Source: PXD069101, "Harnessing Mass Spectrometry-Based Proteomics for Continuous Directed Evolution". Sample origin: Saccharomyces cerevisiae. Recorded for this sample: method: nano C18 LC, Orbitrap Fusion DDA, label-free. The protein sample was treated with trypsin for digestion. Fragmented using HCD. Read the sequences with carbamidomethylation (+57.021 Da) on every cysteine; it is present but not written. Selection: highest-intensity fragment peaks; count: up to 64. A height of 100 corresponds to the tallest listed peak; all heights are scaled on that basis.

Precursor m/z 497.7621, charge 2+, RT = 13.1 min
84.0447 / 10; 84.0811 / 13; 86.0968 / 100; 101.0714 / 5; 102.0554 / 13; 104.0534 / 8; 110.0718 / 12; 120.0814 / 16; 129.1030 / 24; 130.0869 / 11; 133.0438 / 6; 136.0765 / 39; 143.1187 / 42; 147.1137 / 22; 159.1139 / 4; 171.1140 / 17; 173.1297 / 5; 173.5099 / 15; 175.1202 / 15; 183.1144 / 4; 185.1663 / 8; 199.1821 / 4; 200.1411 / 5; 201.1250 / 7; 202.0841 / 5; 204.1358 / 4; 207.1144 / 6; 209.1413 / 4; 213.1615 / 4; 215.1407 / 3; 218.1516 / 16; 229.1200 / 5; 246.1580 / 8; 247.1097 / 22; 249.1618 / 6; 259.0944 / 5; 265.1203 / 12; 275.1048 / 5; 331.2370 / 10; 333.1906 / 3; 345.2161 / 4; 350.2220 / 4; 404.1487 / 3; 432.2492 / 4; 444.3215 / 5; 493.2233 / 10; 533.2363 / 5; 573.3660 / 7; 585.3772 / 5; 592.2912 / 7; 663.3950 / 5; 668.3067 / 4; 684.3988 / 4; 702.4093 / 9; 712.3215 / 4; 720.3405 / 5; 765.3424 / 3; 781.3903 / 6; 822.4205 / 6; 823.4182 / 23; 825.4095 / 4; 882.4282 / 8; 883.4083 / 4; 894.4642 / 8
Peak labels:
- immonium E-H2O, 84.0447
- immonium K-NH3, 84.0811
- immonium L/I, 86.0968
- a1, 102.0554
- y1-H2O, 129.1030
- y1-NH3, 130.0869
- immonium Y, 136.0765
- y1, 147.1137
- y2-H2O, 200.1411
- y2-NH3, 201.1250
- y2, 218.1516
- a2, 265.1203
- b2-H2O, 275.1048
- y3, 331.2370
- b3-H2O, 404.1487
- y4, 444.3215
- y5, 573.3660
- y6-H2O, 684.3988
- y6, 702.4093
Best candidate: EYEEILAK, 0.99
Formula: C45H71N9O16
Precursor error: +7.8 ppm
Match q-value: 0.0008
Stretches of unproven order: E1-Y2